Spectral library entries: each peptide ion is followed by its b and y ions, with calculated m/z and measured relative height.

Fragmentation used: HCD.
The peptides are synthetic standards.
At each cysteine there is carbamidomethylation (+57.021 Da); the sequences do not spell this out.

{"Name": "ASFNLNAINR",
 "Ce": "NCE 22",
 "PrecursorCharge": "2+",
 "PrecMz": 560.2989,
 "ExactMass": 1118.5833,
 "mz_array": [159.08,175.12,289.16,306.14,402.25,407.73,420.19,473.28,481.26,524.78,533.27,587.33,647.31,700.41,718.35,814.45,831.44,945.48,961.52,1048.55],
 "intensity_array": [0.09,0.08,0.24,0.03,0.23,0.03,0.18,0.30,0.61,0.13,0.25,1.00,0.06,0.43,0.06,0.56,0.05,0.04,0.18,0.02],
 "label": ["b2","y1","y2","b3","y3","y7^2+","b4","y4","y8^2+","y9^2+","b5","y5","b6","y6","b7","y7","b8","b9","y8","y9"]}

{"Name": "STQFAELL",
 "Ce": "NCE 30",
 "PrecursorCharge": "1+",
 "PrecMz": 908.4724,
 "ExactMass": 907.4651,
 "mz_array": [132.10,189.09,245.19,317.15,464.21,535.25,664.29,777.38],
 "intensity_array": [0.06,0.08,0.13,1.00,0.81,0.52,0.47,0.10],
 "label": ["y1","b2","y2","b3","b4","b5","b6","b7"]}

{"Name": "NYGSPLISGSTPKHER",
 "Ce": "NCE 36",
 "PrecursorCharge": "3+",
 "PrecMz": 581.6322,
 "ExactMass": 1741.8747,
 "mz_array": [175.12,278.11,333.69,335.14,441.22,456.24,499.75,556.30,632.30,661.36,666.37,704.88,767.42,854.45,911.47,998.50,1111.59,1224.67],
 "intensity_array": [0.15,0.24,0.03,0.08,0.12,0.03,0.18,0.26,0.02,0.31,0.34,0.03,0.03,0.09,0.31,1.00,0.31,0.03],
 "label": ["y1","b2","y5^2+","b3","y3","y8^2+","y9^2+","y10^2+","b6","y12^2+","y5","y13^2+","y6","y7","y8","y9","y10","y11"]}

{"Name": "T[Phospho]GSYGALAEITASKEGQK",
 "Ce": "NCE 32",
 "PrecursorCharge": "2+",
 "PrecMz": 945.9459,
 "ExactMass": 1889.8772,
 "mz_array": [147.11,332.19,461.24,589.33,676.36,701.88,747.40,783.41,848.45,961.53,1090.57,1161.61,1274.70,1345.73,1402.75],
 "intensity_array": [0.12,0.20,0.17,0.11,0.32,0.21,0.29,0.25,0.55,0.44,0.64,1.00,0.63,0.16,0.19],
 "label": ["y1","y3","y4","y5","y6","y14^2+","y7","y15^2+","y8","y9","y10","y11","y12","y13","y14"]}

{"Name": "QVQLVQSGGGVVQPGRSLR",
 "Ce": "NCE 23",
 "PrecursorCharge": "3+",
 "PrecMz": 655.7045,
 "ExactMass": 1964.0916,
 "mz_array": [228.13,343.21,356.19,407.24,469.28,534.82,563.33,568.35,591.84,635.35,699.38,748.92,805.46,869.49,919.02],
 "intensity_array": [0.13,0.02,0.08,0.01,0.05,0.02,0.04,0.07,0.15,0.39,1.00,0.53,0.28,0.49,0.01],
 "label": ["b2","y6^2+","b3","y7^2+","b4","y10^2+","y11^2+","b5","y12^2+","y13^2+","y14^2+","y15^2+","y16^2+","y17^2+","y18^2+"]}

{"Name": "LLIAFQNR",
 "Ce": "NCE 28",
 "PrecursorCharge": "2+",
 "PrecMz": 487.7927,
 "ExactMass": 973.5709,
 "mz_array": [175.12,227.18,282.65,289.16,340.26,374.71,411.30,417.22,431.25,564.29,635.33,748.41,861.49],
 "intensity_array": [0.01,0.59,0.03,0.03,0.09,0.14,0.02,0.08,0.02,0.40,0.80,1.00,0.08],
 "label": ["y1","b2","y4^2+","y2","b3","y6^2+","b4","y3","y7^2+","y4","y5","y6","y7"]}

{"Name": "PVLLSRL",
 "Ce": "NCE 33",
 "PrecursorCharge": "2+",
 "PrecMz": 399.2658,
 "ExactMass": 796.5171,
 "mz_array": [132.10,197.13,310.21,375.24,488.32,601.40,700.47],
 "intensity_array": [0.05,0.26,0.04,0.16,0.59,1.00,0.44],
 "label": ["y1","b2","b3","y3","y4","y5","y6"]}

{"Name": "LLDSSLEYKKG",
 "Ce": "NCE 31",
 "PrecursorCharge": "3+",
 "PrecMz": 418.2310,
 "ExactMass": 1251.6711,
 "mz_array": [204.13,227.18,248.15,312.67,332.23,342.20,369.21,412.73,456.25,495.29,513.76,570.30,624.34,737.42,824.45,911.48,1026.51],
 "intensity_array": [0.57,0.28,0.04,0.04,0.40,0.04,0.20,0.40,0.75,0.53,1.00,0.46,0.66,0.40,0.43,0.37,0.23],
 "label": ["y2","b2","y4^2+","y5^2+","y3","b3","y6^2+","y7^2+","y8^2+","y4","y9^2+","y10^2+","y5","y6","y7","y8","y9"]}